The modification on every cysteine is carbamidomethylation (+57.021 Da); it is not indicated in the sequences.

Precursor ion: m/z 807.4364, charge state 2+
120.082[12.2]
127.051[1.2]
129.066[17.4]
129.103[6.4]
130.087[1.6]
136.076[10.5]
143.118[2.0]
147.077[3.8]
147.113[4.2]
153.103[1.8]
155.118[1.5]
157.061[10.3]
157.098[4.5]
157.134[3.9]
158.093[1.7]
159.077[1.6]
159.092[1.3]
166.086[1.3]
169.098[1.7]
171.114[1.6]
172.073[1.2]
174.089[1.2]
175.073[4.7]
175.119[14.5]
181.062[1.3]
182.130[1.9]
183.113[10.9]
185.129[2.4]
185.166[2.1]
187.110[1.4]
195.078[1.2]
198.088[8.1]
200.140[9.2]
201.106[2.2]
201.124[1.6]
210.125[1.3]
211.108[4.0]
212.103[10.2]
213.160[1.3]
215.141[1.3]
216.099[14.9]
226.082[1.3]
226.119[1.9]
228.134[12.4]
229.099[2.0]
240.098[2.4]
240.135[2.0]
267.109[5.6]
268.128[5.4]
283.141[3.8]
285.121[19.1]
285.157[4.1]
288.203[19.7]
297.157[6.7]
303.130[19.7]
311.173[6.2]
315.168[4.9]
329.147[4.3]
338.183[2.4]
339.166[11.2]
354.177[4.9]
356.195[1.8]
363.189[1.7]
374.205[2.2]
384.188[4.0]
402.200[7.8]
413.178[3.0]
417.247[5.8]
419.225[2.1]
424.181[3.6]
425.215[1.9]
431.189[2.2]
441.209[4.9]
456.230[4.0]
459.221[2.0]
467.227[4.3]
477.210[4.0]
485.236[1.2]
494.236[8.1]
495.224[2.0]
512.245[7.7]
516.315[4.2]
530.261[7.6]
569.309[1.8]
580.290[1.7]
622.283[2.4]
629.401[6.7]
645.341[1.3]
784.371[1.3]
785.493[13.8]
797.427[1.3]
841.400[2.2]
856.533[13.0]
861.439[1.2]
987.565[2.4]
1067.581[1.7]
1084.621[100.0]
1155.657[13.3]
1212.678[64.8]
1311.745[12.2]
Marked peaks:
m/z 175.119: y1 +R
m/z 288.203: y2 +L
m/z 417.247: y3 +E
m/z 516.315: y4 +V
m/z 629.401: y5 +L
m/z 785.493: y7 +GV
m/z 856.533: y8 +A
m/z 987.565: y9 +M
m/z 1084.621: y10 +P
m/z 1155.657: y11 +A
m/z 1212.678: y12 +G
m/z 1311.745: y13 +V
m/z 175.073: b2 +SS
m/z 303.130: b3 +Q
m/z 402.200: b4 +V
m/z 459.221: b5 +G
m/z 530.261: b6 +A
m/z 158.093: y1-NH3
m/z 1067.581: y10-NH3
m/z 157.061: b2-H2O
m/z 285.121: b3-H2O
m/z 384.188: b4-H2O
m/z 441.209: b5-H2O
m/z 512.245: b6-H2O
m/z 147.077: a2
m/z 374.205: a4
m/z 129.066: internal GA
m/z 129.103: internal VG-CO
m/z 157.098: internal VG
m/z 169.098: internal AP
m/z 185.166: internal VL-CO
m/z 198.088: internal SQ-H2O
m/z 200.140: internal QV-CO
m/z 201.106: internal PM-CO
m/z 213.160: internal VL
m/z 216.099: internal SQ
m/z 226.119: internal GAP
m/z 228.134: internal QV
m/z 229.099: internal PM
m/z 285.157: internal QVG
m/z 297.157: internal SQV-H2O
m/z 315.168: internal SQV
m/z 356.195: internal QVGA
m/z 456.230: internal PMAGV
Hits:
- SSQVGAPMAGVLVELR | 0.99
Mods: none
Monoisotopic mass: 1612.8607 Da
Intensity explained: 72%
Backbone bonds with an ion: 13 of 15
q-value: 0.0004
Neutral mass: 1612.858 Da

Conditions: Organism(s): Sordaria macrospora. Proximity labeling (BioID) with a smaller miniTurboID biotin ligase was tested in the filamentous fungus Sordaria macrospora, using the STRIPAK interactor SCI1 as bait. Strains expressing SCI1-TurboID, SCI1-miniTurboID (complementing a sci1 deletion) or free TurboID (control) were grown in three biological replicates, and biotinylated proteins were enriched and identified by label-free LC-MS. Sample details: material: mycelium, biotin affinity-enriched proteins; medium: Biomalt maize medium. The proteins underwent trypsin digestion. The instrument used was Q Exactive HF. Multiply charged fragments may be listed at their singly charged m/z, since the data were charge-deconvoluted.